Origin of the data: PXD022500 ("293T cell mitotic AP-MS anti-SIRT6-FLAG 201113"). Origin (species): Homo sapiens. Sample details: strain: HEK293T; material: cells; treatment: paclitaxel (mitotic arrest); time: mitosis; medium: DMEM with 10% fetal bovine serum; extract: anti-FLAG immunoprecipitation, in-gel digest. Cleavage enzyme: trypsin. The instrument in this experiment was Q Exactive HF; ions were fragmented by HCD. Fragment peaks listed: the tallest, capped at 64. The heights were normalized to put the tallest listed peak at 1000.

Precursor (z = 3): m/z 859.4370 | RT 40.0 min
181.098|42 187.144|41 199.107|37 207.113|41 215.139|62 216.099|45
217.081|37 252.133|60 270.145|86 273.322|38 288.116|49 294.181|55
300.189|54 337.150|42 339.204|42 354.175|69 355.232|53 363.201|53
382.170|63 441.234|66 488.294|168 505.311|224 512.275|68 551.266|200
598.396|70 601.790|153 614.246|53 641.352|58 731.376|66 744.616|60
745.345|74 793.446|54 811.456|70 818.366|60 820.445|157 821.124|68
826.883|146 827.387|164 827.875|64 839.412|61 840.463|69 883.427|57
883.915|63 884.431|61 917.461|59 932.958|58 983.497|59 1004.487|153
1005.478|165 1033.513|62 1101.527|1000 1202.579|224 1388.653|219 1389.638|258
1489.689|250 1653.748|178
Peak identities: 488.294 y4 | 731.376 y6 +QD | 917.461 y7 +E[Carbamidomethyl] | 1004.487 y8 +S | 1101.527 y9 +P | 551.266 y9 2+ | 1202.579 y10 +T | 601.790 y10 2+ | 1388.653 y12 +GE | 1489.689 y13 +T | 745.345 y13 2+ | 826.883 y14 2+ +Y | 883.427 y15 2+ +L | 932.958 y16 2+ +V | 270.145 b3 +APT | 512.275 b5 +IE | 811.456 b8 +TVV | 818.366 y14-NH3 2+ | 252.133 b3-H2O | 793.446 b8-H2O | 181.098 internal-PT-H2O | 187.144 internal-TI-CO | 199.107 internal-PT | 215.139 internal-TI | 300.189 internal-TVV | 441.234 internal-PTIE | 614.246 internal-PSE[Carbamidomethyl]QD | 641.352 internal-PTIETV | 827.387 y14 2+ M+1
Matches: {"APTIETVVLYTGETPSE[Carbamidomethyl]QDQGKR": "85%", "anything else": "15%"}
Mods: carbamidomethylation on E17
Cleavages seen: 13 of 22
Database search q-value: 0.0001
From protein: Large ribosomal subunit protein bL32m (MRPL32, Q9BYC8)
Protein's organism: Homo sapiens
Neutral mass: 2575.289 Da